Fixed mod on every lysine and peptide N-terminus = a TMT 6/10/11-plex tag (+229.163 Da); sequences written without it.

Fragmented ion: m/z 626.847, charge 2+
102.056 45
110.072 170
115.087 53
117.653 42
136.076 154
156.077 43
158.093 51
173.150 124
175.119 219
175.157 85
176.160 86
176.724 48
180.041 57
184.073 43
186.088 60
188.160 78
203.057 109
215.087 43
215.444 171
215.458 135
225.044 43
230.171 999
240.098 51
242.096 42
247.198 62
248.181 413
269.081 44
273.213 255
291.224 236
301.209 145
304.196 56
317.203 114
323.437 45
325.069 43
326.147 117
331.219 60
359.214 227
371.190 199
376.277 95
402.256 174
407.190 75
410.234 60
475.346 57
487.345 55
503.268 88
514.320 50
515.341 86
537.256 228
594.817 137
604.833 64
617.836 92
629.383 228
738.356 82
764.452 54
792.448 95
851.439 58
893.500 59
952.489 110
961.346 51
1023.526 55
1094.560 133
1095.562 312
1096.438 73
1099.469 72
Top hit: ATINYTGQR (confidence 99%)
Calculated monoisotopic mass: 1251.6774 Da
Intensity explained: 37%
Cleavages seen: 7 of 8
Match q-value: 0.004
Protein match: Long-chain fatty acid transport protein 3 (SLC27A3, Q5K4L6)
Organism: Homo sapiens
Measured neutral mass: 1251.679 Da
Residues the ladder does not order: G7-Q8
Fragment annotation: 136.08 imm Y, 158.09 y1-NH3, 175.12 y1, 230.17 cleaved tag, 273.21 a1, 301.21 b1, 402.26 b2, 487.35 a3, 515.34 b3, 629.38 b4, 738.36 y6, 764.45 a5, 792.45 b5, 851.44 y7, 893.50 b6, 952.49 y8

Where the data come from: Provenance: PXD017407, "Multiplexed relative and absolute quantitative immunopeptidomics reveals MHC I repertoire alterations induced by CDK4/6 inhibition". The sample was sourced from Homo sapiens. The study develops a quantitative immunopeptidomics platform that uses heavy isotope-coded peptide MHC standards and TMT multiplexing to measure MHC class I peptide repertoire changes. Melanoma cell lines were treated with the CDK4/6 inhibitor palbociclib (1 or 10 µM, 72 h) or DMSO, with three biological replicates per condition pooled into TMT 6-plex runs; interferon-gamma stimulation was also profiled. MHC class I peptides immunoprecipitated with heavy-labelled hipMHC standards added, size-exclusion filtered, TMT 6-plex labelled, SP3 cleanup; C18 trap and analytical capillary column, Q Exactive HF-X. The sample: strain: SK-MEL-28; material: cultured cells; extract: MHC class I immunoprecipitated peptides. Peptides were generated by digestion with trypsin. The peptide ions were fragmented by HCD.